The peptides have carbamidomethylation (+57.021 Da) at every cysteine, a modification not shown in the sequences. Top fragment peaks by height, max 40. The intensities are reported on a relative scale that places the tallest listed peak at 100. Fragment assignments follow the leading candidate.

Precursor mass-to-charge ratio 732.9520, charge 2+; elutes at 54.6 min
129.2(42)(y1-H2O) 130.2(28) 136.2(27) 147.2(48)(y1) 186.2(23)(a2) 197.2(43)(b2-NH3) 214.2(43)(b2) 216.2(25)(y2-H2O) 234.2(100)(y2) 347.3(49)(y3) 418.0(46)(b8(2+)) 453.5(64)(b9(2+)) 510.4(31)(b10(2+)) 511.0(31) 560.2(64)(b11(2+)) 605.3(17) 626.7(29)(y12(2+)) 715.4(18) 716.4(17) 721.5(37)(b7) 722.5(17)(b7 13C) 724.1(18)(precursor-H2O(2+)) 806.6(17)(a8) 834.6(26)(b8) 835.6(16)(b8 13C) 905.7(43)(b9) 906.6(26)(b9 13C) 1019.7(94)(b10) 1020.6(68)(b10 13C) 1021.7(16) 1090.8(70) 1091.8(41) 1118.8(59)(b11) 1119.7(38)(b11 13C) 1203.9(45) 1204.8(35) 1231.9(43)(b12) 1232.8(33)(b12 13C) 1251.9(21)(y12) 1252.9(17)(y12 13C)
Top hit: GRPPSLLLANVLSK 99%
PTMs: none
Theoretical neutral mass: 1463.8824 Da
Intensity explained: 77%
Backbone bonds with an ion: 8 of 13
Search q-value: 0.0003
Source protein: Uncharacterized protein (Tb08.5H5.480, Q57UJ2)
Position in protein: 1108-1121
Taxon: Trypanosoma brucei
Measured neutral mass: 1463.889 Da
Residues whose order the peaks leave open: G1-R2, P3-L7

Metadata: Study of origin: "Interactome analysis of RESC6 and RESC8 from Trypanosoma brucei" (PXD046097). The sample is from Trypanosoma brucei. Proteins were digested with trypsin. MS2 spectra: HCD, acquired on Orbitrap Fusion Lumos. Expect fragment mass errors of up to 0.5 m/z.